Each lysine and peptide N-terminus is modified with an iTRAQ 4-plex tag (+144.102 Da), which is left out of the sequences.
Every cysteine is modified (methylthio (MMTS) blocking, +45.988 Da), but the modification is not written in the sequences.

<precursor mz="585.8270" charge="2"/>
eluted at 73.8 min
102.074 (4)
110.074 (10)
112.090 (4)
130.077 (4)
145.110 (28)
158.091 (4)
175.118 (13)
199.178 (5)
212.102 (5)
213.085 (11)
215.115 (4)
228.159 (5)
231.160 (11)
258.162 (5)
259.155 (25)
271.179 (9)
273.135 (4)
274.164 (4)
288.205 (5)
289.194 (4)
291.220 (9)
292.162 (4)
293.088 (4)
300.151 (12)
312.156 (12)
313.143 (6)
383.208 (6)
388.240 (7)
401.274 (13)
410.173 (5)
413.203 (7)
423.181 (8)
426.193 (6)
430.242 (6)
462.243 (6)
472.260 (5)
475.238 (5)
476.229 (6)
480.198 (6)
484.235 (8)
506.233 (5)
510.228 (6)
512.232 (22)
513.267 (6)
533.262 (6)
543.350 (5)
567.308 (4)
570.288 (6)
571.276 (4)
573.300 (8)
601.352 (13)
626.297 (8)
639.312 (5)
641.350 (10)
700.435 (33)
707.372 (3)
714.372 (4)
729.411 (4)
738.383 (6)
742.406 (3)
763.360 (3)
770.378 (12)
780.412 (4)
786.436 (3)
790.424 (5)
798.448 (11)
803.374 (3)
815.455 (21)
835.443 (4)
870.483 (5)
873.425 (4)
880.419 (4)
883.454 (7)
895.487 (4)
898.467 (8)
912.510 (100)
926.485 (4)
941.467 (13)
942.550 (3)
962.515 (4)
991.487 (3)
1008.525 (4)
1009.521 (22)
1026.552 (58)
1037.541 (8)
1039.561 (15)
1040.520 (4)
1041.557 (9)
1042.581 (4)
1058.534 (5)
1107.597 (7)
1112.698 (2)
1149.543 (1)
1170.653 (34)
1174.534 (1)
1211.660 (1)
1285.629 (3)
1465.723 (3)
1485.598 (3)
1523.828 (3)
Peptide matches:
#1 NPDVAEIIR, probability 99%
Modified residues: only the fixed ones | Chemical formula: C48[13C]3H87N14[15N]O16 | Theoretical neutral mass: 1169.6526 Da | Mass error: -11.2 ppm | Bonds covered: 7 of 8 | Protein: Argininosuccinate lyase (argH, A0A2W1KDB3) | Residues whose order the peaks leave open: V4-A5
What each peak is: y8 (912.510), precursor (1170.653), y6 (700.435), intact tag (145.110), b1 (259.155), int PDVAE (512.232), y7 (815.455), y1 (175.118), b6 (770.378), int PDV (312.156), a1 (231.160), y7-NH3 (798.448), b5 (641.350), y2-NH3 (271.179), b7 (883.454), y2 (288.205), y8-NH3 (895.487), y1-NH3 (158.091)

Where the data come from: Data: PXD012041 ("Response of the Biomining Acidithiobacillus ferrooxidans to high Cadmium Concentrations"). The sample was taken from Acidithiobacillus ferrooxidans ATCC 53993. Sample conditions: strain: ATCC 53993; material: cells; itraq mix: control (114), adapted to 100 mM CdSO4 (115), 60 min shock in 75 mM CdSO4 (116). The peptides result from digestion with trypsin. The spectra were recorded on TripleTOF 5600.